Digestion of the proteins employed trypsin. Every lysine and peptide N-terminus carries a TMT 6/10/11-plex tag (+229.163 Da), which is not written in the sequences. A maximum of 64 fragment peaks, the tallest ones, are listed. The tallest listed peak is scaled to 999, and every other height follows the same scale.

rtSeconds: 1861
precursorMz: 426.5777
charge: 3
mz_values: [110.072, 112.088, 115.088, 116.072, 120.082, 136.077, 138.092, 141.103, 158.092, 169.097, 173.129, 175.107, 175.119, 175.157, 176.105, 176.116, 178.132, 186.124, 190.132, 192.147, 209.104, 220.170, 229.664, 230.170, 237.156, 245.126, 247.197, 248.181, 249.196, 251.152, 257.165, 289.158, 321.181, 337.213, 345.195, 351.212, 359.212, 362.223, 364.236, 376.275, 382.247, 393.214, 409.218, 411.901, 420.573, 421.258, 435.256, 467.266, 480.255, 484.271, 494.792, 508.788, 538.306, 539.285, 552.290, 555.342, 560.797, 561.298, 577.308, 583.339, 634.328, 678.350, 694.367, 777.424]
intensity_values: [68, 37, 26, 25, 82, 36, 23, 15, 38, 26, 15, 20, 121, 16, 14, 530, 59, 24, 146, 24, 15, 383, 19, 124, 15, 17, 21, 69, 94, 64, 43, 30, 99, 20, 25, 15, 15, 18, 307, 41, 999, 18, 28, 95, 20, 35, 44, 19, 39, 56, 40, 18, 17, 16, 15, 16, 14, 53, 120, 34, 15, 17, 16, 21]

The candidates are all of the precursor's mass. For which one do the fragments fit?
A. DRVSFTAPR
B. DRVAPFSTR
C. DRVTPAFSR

(C)
Matched fragment ions of the b and y series: 6 for A, 6 for B and 13 for C.

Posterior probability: 0.99
Matched peaks: imm(R-NH3) at 112.088, imm(F) at 120.082, y1-NH3+ at 158.092, y1+ at 175.119, whole tag at 230.170, y2-NH3+ at 245.126, b2++ at 251.152, y5++ at 289.158, b1+ at 345.195, b4++ at 351.212, y3+ at 409.218, p-H2O+++ at 420.573, b6++ at 435.256, y8++ at 467.266, y4+ at 480.255, b2-NH3+ at 484.271, b7++ at 508.788, y5+ at 577.308, b3-NH3+ at 583.339, y6+ at 678.350, y7+ at 777.424